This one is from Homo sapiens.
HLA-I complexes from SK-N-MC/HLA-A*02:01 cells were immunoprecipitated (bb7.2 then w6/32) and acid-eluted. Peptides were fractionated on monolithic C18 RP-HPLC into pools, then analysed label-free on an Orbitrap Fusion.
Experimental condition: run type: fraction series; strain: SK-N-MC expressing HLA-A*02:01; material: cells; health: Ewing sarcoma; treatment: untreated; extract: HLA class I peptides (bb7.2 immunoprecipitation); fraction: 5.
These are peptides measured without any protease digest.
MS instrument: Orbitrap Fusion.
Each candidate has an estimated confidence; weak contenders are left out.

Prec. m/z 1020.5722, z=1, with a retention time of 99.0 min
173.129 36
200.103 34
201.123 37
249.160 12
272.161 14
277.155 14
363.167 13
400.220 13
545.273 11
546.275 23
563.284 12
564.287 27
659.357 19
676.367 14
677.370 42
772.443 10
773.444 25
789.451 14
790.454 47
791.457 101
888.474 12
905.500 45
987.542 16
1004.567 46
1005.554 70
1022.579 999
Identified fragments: 173.129 is a2; 201.123 is b2; 272.161 is b3; 400.220 is b4; 545.273 is b5-H2O; 563.284 is b5; 676.367 is b6; 789.451 is b7
Plausible peptides:
- SLAQYLINV, probability 0.90
Formula: C47H77N11O14; Calculated mass: 1019.5651 Da; Mass error: -0.2 ppm; Bonds covered: 6 of 8; Source protein: Poly(rC)-binding protein 2 (PCBP2, Q15366); Residues: 345-353; Protein's organism: Homo sapiens